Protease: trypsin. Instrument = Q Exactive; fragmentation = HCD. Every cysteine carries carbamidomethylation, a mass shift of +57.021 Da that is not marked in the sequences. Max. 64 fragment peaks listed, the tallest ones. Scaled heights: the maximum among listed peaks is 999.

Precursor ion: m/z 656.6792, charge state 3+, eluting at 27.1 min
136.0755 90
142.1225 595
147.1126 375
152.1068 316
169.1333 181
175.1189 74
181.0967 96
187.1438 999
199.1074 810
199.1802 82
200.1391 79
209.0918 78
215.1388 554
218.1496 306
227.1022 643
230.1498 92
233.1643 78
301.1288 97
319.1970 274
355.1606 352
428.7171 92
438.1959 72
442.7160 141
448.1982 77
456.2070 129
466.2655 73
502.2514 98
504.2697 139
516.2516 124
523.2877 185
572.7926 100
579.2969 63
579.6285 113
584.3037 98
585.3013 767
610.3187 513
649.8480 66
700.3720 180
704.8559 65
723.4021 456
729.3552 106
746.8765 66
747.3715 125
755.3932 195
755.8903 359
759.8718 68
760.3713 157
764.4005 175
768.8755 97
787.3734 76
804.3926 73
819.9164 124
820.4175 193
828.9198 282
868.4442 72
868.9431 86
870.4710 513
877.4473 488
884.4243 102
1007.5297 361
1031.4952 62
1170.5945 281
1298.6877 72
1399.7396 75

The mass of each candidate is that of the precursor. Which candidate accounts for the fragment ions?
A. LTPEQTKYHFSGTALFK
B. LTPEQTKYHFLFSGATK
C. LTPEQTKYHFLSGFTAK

Answer: C

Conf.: 0.99
Ion assignments:
147.1126	y1
218.1496	y2
319.1970	y3
466.2655	y4
523.2877	y5
610.3187	y6
723.4021	y7
870.4710	y8
1007.5297	y9
504.2697	y9++
1170.5945	y10
1298.6877	y11
649.8480	y11++
1399.7396	y12
700.3720	y12++
764.4005	y13++
828.9198	y14++
877.4473	y15++
585.3013	y15+++
215.1388	b2
200.1391	y2-H2O
755.3932	y13-H2O++
755.8903	y13-NH3++
819.9164	y14-H2O++
868.4442	y15-H2O++
868.9431	y15-NH3++
187.1438	a2
181.0967	internal-TP-H2O
199.1074	internal-TP
209.0918	internal-PE-H2O
227.1022	internal-PE
230.1498	internal-TK
301.1288	internal-YH
355.1606	internal-PEQ
448.1982	internal-YHF
456.2070	internal-TPEQ
584.3037	internal-PEQTK
747.3715	internal-PEQTKY
136.0755	imm Y
820.4175	y14-H2O++ isotope